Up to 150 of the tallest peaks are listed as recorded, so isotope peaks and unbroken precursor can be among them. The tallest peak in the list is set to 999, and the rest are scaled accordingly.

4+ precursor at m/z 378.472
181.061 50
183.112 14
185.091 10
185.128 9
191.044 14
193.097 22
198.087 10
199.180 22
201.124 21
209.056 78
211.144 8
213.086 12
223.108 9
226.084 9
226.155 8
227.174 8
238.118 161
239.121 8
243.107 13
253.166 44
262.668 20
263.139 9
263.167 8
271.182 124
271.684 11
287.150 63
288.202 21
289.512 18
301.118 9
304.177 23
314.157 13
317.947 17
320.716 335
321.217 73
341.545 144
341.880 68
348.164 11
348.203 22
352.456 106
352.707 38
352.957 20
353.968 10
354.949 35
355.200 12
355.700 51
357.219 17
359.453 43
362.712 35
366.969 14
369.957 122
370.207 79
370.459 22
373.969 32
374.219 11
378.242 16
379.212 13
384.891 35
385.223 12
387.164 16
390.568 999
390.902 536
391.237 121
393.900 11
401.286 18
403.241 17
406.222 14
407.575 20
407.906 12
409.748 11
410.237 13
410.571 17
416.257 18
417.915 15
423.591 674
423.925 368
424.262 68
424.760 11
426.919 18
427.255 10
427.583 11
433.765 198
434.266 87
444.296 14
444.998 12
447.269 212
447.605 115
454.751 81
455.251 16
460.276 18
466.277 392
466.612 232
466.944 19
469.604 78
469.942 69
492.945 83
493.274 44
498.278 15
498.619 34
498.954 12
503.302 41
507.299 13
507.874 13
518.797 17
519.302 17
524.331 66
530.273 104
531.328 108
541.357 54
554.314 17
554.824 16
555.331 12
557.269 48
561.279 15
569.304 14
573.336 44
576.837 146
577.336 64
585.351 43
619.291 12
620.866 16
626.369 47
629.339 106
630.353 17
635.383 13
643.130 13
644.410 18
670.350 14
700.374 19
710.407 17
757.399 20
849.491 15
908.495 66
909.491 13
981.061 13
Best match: NGAVFRPEVPLRR
Certainty: 99%
Alternative assignments: none found
Molecular formula: C67H111N23O17 | Calculated mass: 1509.8528 Da | Intensity explained: 67% | Backbone bonds with an ion: 8 of 12 | From protein: D-3-phosphoglycerate dehydrogenase (PHGDH, O43175) | Measured neutral mass: 1509.859 Da
Labelled peaks:
- y4, 541.36
- y4^2, 271.18
- y5^2, 320.72
- y7^2, 433.77
- y7^3, 289.51
- y8^3, 341.55
- y9^2, 585.35
- y9^3, 390.57
- y10^3, 423.59
- y10^4, 317.95
- y11^3, 447.27
- y12^3, 466.28
- b3, 243.11
- y4-NH3, 524.33
- y4-NH3^2, 262.67
- y7-NH3, 849.49
- y8-NH3^2, 503.30
- y9-NH3^2, 576.84
- y10-NH3^2, 626.37
- b3-NH3, 226.08
- prec-H2O^4, 373.97
- internal-PL, 211.14
- internal-FR, 304.18
- internal-FRPE, 530.27
- y4-NH3^2 isotope, 263.17
- y4^2 isotope, 271.68
- y5^2 isotope, 321.22
- y8^3 isotope, 341.88
- prec-H2O^4 isotope, 374.22
- y9^3 isotope, 390.90
- y9^3 2nd isotope, 391.24
- y10^3 isotope, 423.93
- y10^3 2nd isotope, 424.26
- y7^2 isotope, 434.27
- y11^3 isotope, 447.61
- y12^3 isotope, 466.61
- y12^3 2nd isotope, 466.94
- y9-NH3^2 isotope, 577.34

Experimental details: The sample comes from Homo sapiens. Conditions of this sample: material: cell lysate tryptic digest; method: 1D RP UHPLC-MS/MS, 480 min gradient. Ions fragmented via HCD.